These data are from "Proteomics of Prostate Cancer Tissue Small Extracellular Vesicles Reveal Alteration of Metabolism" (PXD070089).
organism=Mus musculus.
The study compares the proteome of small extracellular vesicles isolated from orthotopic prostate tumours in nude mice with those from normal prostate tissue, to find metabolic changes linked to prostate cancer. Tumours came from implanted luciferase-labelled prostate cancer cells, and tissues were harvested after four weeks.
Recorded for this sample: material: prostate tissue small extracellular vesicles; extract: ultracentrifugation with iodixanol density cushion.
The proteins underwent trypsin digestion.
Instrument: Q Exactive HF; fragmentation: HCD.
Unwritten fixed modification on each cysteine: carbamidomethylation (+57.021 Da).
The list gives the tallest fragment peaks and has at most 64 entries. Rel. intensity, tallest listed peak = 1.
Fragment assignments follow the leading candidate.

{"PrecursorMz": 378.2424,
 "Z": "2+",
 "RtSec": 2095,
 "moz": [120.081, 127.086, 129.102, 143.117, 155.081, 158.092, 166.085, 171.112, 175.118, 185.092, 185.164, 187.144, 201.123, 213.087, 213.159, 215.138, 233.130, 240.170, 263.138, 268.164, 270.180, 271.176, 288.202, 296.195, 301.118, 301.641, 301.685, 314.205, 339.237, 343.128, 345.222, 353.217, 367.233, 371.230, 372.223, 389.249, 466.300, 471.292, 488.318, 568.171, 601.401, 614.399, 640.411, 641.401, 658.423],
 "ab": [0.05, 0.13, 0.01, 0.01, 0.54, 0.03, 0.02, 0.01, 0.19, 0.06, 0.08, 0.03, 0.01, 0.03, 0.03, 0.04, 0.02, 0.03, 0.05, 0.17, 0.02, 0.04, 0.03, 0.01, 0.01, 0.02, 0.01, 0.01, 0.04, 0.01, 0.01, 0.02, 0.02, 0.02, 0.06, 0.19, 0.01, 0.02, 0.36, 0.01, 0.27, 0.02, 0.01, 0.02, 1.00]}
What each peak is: y1 175.118 | y2 288.202 | y3 389.249 | y4 488.318 | y5 601.401 | y6 658.423 | b2 155.081 | b3 268.164 | b4 367.233 | y1-17 158.092 | y2-17 271.176 | y3-17 372.223 | y4-17 471.292 | y6-18 640.411 | y6-17 641.401 | a2 127.086 | a3 240.170 | a4 339.237 | int(GL-28) 143.117 | int(GL) 171.112 | int(LV-28) 185.164 | int(TL-28) 187.144 | int(VT) 201.123 | int(LV) 213.159 | int(TL) 215.138 | int(GLV) 270.180 | int(LVT-18) 296.195 | int(LVT) 314.205 | int(GLVT) 371.230
Top candidate: PGLVTLR
P(correct): 0.99
Mods: none | Formula: C34H62N10O9 | Calculated monoisotopic mass: 754.4701 Da | Matched intensity: 90%